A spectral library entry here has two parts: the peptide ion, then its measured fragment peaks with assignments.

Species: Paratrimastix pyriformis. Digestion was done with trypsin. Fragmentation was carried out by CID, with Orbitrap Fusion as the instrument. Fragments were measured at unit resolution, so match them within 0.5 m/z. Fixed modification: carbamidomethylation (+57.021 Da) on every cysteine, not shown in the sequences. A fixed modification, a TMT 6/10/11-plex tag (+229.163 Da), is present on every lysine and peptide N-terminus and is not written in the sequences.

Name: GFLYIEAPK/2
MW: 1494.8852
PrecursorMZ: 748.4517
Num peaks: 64
230.2 11
287.3 9 b1
376.3 24 y1
406.3 11 a2
433.2 2
434.3 23 b2
435.2 2 b2 M+1
473.3 100 y2
474.3 3 y2 M+1
519.3 8 a3
526.4 5 y3-18
544.3 49 y3
545.3 4 y3 M+1
546.2 2
547.3 37 b3
548.2 3 b3 M+1
655.3 10 y4-18
669.8 2
670.6 3
671.4 4
672.6 2
673.4 38 y4
674.5 4 y4 M+1
682.5 11 a4
705.3 1
709.8 3
710.5 60 b4
712.0 2
716.7 48
718.2 3
725.5 2
727.4 4
730.5 2
732.7 2
736.6 5
739.6 11 precursor-18(2+)
786.5 34 y5
787.4 2 y5 M+1
790.7 2
795.5 5 a5
796.4 3
822.7 4
823.6 41 b5
824.8 3
924.6 6 a6
931.3 1
949.6 36 y6
950.7 2 y6 M+1
951.5 1
952.7 98 b6
995.5 2
1023.7 68 b7
1025.2 2
1044.7 2 y7-18
1062.7 18 y7
1063.7 2 y7 M+1
1138.7 3
1209.7 4 y8
1266.9 8
1337.9 7
1339.0 9
1339.9 5
1340.9 26
1342.0 22
Confidence: secure, 99%

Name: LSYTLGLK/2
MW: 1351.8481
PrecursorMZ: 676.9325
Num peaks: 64
229.4 4
230.2 43
315.3 20 a1
343.3 38 b1
376.3 56 y1
400.3 3
402.3 4 a2
430.3 31 b2
489.3 21 y2
521.6 4
546.3 92 y3
547.2 7 y3 M+1
565.2 11 a3
571.2 13
575.2 10 b3-18
593.3 34 b3
599.3 7
627.1 3
627.8 10
645.9 6
650.3 9
653.9 4
654.8 30
656.3 3
659.4 49 y4
661.9 4
663.0 6
663.8 5
666.4 7 a4
667.9 71 precursor-18(2+)
669.0 4
694.4 46 b4
703.3 4
704.3 5
760.4 58 y5
761.6 5 y5 M+1
763.4 6
774.3 6
779.5 8 a5
789.5 13 b5-18
806.6 5
807.5 43 b5
842.3 7
864.6 39 b6
877.7 4
878.4 4
923.6 38 y6
927.9 12
949.7 9 a7
977.6 35 b7
978.9 3
992.6 4 y7-18
995.7 9
1010.6 100 y7
1011.3 10
1123.8 32
1179.7 4
1180.8 10
1194.9 22
1195.9 18
1196.7 5
1197.8 97
1199.0 77
1200.8 4
Confidence: secure, 99%

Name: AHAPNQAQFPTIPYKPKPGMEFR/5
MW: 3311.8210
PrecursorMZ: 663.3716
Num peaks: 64
322.2 7 y2
323.2 2
340.2 2
360.9 5
369.4 5
410.9 6
425.0 25 b6(2+)
438.2 13 b2
439.3 4 b2 M+1
451.8 6
460.5 23 b7(2+)
461.6 2
465.3 2
468.8 3
469.5 2
481.4 2 a3
509.3 24 b3
510.6 12
516.0 7
524.3 18 b8(2+)
525.0 11
530.8 4
567.7 2
584.0 6
589.2 4
590.1 3
595.7 5
597.2 2
598.1 24 b9(2+)
603.8 24 y11(3+)
641.3 4
644.6 3
655.1 2
656.9 6
675.2 3
687.9 3
688.8 2
697.9 10
702.3 34 b5-18
707.5 100 y14(3+)
720.1 14
721.4 2
744.8 8
748.7 4
749.4 5
756.6 50
793.5 25
799.2 36 y16(3+)
803.0 2
811.2 2
823.0 32 y17(3+)
826.6 2
859.9 5
865.4 4
866.2 5
899.8 4
900.6 2
903.5 2
904.4 6
905.4 20
907.5 3
919.6 2 b7
973.3 2
1060.9 12
Confidence: secure, 99%

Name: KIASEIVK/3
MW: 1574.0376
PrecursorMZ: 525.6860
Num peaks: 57
230.3 8
280.3 5
294.3 10 b1(2+)
336.8 8
337.4 2
350.8 14 b2(2+) or y4-17(2+)
364.4 1
372.4 6
376.3 15 y1
377.3 2 y1 M+1
385.7 1
386.4 22 b3(2+)
415.9 5
429.9 12 b4(2+)
471.3 2
474.3 2
475.4 21 y2
476.5 3 y2 M+1
480.4 12
485.3 2 b5-18(2+)
494.4 53 b5(2+)
495.8 1
503.6 1
513.6 1
515.6 2
516.2 1
519.8 15 precursor-18(3+)
537.0 4
551.0 24 b6(2+)
570.4 1
587.3 2
588.4 14 y3
589.5 2 y3 M+1
600.4 13 b7(2+)
609.3 3
673.6 11
693.4 1
699.5 1
700.5 3 b2
702.0 6
709.3 38
710.9 100
717.4 6 y4
718.6 1 y4 M+1
724.5 1
725.3 1
804.5 11 y5
805.6 3 y5 M+1
858.5 1
875.5 6 y6
876.6 2 y6 M+1
892.5 1
987.6 2 b5
988.6 3 y7
1100.8 2
1199.9 2
1266.9 1
Confidence: secure, 99%

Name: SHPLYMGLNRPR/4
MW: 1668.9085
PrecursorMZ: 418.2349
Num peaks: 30
183.2 5
211.3 3
213.7 5
227.8 2 b2(2+)
272.2 1
276.4 2
317.3 2 b1
318.9 14
332.9 4 b4(2+)
356.8 2 y6(2+)
368.3 1
376.6 1
392.3 5
400.5 2
406.4 100 y10(3+)
407.5 3
409.2 3
412.1 2
426.3 4 a2
436.2 3 b2-18
453.2 1
454.3 37 b2
455.4 4 b2 M+1
495.2 1
503.9 59 y8(2+)
505.3 3
508.4 2 b7(2+)
560.5 17 y9(2+)
575.3 1
608.9 10 y10(2+)
Confidence: secure, 99%